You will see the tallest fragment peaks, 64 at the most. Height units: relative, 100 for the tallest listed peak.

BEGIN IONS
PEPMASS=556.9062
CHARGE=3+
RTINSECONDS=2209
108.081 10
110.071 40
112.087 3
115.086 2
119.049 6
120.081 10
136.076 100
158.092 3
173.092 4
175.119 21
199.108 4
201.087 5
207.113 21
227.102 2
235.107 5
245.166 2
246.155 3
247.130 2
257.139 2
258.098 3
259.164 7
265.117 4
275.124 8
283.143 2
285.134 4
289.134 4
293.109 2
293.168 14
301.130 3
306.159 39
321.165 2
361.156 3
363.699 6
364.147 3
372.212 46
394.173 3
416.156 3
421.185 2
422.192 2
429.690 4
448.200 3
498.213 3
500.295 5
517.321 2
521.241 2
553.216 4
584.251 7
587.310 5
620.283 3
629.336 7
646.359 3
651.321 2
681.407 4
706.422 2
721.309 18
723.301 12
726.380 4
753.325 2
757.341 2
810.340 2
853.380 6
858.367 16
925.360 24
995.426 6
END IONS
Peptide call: YAEYFHHHYDMR
How sure: very strong, 99%
Modifications: none | Calculated mass: 1667.6939 Da | Error: +1.7 ppm | Intensity explained: 64% | Bond coverage: 10 of 11 | Observed mass: 1667.697 Da | Residues whose order the peaks leave open: Y4-F5
Annotated peaks: 110.071 H immonium; 112.087 R-NH3 immonium; 120.081 F immonium; 136.076 Y immonium; 158.092 y(1)-NH3+; 173.092 int AE-CO; 175.119 y(1)+; 201.087 int AE; 207.113 a(2)+; 235.107 b(2)+; 247.130 int HH-CO; 257.139 int FH-CO; 275.124 int HH; 285.134 int FH; 289.134 y(2)-NH3+; 301.130 int HY; 306.159 y(2)+; 361.156 y(5)++; 364.147 b(3)+; 416.156 int HYD; 421.185 y(3)+; 422.192 int FHH; 429.690 y(6)++; 448.200 int YFH; 498.213 y(7)++; 553.216 int HHYD; 584.251 y(4)+; 721.309 y(5)+; 753.325 y(11)++; 858.367 y(6)+; 995.426 y(7)+

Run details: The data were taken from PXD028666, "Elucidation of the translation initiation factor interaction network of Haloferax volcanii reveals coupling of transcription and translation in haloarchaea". Taxonomy: Haloferax volcanii. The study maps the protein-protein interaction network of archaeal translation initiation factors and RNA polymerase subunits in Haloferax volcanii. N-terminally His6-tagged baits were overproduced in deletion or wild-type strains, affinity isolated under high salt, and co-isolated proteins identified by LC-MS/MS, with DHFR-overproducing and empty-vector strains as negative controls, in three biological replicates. Recorded for this sample: material: cytoplasmic extract, nickel affinity eluate; extract: His6-tag co-affinity isolation, tryptic digest. Protease: trypsin. MS2 spectra: HCD, acquired on LTQ Orbitrap Velos.